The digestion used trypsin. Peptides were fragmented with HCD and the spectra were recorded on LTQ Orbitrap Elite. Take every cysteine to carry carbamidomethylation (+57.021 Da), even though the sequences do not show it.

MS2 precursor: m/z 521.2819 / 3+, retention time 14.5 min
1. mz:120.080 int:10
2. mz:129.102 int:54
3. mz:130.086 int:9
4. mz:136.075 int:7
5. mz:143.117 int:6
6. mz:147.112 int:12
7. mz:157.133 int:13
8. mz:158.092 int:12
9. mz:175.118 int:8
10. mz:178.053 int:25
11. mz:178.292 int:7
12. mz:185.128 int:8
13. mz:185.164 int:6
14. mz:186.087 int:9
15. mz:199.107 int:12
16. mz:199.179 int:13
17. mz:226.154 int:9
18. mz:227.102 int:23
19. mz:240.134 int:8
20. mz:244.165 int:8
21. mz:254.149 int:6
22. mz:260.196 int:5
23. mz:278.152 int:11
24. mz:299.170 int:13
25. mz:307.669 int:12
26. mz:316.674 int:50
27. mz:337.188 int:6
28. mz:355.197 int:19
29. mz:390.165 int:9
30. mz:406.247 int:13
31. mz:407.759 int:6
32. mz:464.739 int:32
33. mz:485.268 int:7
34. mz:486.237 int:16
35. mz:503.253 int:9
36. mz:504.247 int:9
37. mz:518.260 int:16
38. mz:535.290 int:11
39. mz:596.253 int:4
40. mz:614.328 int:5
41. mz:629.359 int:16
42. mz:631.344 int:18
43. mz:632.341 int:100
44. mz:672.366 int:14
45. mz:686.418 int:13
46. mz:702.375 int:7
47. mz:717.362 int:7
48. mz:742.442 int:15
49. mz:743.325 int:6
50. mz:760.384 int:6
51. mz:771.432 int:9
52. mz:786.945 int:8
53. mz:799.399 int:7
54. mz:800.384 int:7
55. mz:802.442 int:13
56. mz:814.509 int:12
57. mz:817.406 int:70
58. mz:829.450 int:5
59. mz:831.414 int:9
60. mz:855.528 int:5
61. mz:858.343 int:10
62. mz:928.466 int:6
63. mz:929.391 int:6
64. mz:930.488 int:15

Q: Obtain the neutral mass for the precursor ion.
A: The expression (m/z − 1.00728) × 3 evaluates to 1560.824 Da.

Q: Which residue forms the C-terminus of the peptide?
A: K, that is, lysine.

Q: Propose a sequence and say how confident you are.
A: KPEYLEGLPEKMK, secure

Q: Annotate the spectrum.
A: {"129.102": "y1-H2O", "130.086": "y1-NH3", "136.075": "immonium Y", "147.112": "y1", "199.107": "PE-CO internal", "226.154": "b2", "227.102": "PE internal", "278.152": "y2", "316.674": "y5++", "337.188": "b3-H2O", "355.197": "b3", "390.165": "PEY internal", "406.247": "y3", "486.237": "PEKM internal", "518.260": "b4", "535.290": "y4", "631.344": "b5", "632.341": "y5", "717.362": "y12++", "760.384": "b6", "799.399": "b7-H2O", "800.384": "b7-NH3", "802.442": "y7", "817.406": "b7", "930.488": "b8"}